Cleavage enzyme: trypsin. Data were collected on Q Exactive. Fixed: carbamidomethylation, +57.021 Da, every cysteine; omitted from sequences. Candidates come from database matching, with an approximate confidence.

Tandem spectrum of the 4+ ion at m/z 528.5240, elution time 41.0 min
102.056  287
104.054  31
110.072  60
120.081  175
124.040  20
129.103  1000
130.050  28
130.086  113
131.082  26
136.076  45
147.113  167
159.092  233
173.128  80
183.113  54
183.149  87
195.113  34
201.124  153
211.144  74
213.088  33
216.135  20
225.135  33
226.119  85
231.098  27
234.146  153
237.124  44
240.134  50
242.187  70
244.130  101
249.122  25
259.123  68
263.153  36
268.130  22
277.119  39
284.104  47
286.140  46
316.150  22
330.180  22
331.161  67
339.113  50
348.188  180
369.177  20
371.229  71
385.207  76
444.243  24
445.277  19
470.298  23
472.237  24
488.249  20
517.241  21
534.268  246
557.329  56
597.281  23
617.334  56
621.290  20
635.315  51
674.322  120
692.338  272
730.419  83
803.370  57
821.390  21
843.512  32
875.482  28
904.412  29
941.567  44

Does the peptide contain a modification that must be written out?
Negative.

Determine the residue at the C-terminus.
The residue is lysine (K).

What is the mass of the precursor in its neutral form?
The neutral mass is 2110.067 Da, from (m/z − 1.00728) × 4.

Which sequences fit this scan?
IKEVSIDKFETEGTWNSK
Match confidence: 99%

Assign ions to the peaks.
* 147.113 = y1
* 234.146 = y2
* 348.188 = y3
* 534.268 = y4
* 635.315 = y5
* 692.338 = y6
* 242.187 = b2
* 371.229 = b3
* 470.298 = b4
* 557.329 = b5
* 129.103 = y1-H2O
* 130.086 = y1-NH3
* 216.135 = y2-H2O
* 330.180 = y3-H2O
* 331.161 = y3-NH3
* 517.241 = y4-NH3
* 259.123 = y4-NH3 2+
* 674.322 = y6-H2O
* 803.370 = y7-H2O
* 904.412 = y8-H2O
* 173.128 = internal-SI-CO
* 183.113 = internal-SI-H2O
* 201.124 = internal-SI
* 213.088 = internal-ET-H2O
* 231.098 = internal-ET
* 244.130 = internal-DK
* 249.122 = internal-FE-CO
* 277.119 = internal-FE
* 316.150 = internal-EVS
* 444.243 = internal-KEVS
* 102.056 = imm E
* 120.081 = imm F
* 159.092 = imm W